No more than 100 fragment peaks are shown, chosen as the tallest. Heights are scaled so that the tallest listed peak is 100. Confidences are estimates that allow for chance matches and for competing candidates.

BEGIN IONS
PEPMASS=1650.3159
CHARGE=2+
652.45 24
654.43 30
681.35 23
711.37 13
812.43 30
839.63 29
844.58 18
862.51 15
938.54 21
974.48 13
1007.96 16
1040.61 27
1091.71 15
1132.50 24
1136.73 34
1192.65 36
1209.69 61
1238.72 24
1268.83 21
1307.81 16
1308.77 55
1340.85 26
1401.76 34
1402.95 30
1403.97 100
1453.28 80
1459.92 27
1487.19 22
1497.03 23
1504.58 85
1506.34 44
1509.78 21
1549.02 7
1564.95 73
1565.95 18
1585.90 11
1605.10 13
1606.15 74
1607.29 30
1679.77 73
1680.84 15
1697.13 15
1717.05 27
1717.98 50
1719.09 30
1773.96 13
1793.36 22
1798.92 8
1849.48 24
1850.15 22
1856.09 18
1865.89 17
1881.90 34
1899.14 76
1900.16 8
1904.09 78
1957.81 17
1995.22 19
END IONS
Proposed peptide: IIDELNNQQADAAWITTPLNVYYFTGYR(+10), tentative; else DELHELSVIKGNDNQDYVTKNGYIFYPK, doubtful
More than one sequence is compatible with the scan.
Observed mass: 3298.617 Da
Interpreted peaks under the best match: 681.35 -> b6-NH3, 812.43 -> b7, 1040.61 -> a9, 1192.65 -> y9, 1307.81 -> b12-H2O, 1308.77 -> b12-NH3, 1717.98 -> y14, 1719.09 -> y14 iso1, 1904.09 -> y15

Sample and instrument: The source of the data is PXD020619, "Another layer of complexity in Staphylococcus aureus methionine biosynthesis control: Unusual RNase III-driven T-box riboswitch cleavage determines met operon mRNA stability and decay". Sample from Staphylococcus aureus subsp. aureus str. Newman. Experimental condition: strain: Newman; material: cells; medium: chemically defined medium without methionine; treatment: methionine addition after methionine deprivation; dose: 10 mM methionine. For digestion, trypsin was used. The fragment scans are low resolution (about ±0.5 m/z).